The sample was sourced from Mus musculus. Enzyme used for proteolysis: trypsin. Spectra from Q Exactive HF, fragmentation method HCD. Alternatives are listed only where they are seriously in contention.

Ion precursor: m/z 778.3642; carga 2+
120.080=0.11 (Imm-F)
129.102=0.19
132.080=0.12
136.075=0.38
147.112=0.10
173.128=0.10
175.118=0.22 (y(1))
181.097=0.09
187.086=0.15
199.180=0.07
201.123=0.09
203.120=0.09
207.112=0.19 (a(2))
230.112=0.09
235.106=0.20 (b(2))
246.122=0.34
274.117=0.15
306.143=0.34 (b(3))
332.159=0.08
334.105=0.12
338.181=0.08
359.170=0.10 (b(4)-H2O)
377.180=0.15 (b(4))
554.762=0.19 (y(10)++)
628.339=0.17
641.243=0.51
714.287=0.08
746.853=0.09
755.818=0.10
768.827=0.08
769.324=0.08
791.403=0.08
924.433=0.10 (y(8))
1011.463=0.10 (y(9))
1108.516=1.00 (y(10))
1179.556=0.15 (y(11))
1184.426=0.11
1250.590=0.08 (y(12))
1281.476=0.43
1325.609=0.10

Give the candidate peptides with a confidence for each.
SFAAAPSSC[+57.0215]GFQVAR
Probability correct: 99%
Close rivals: none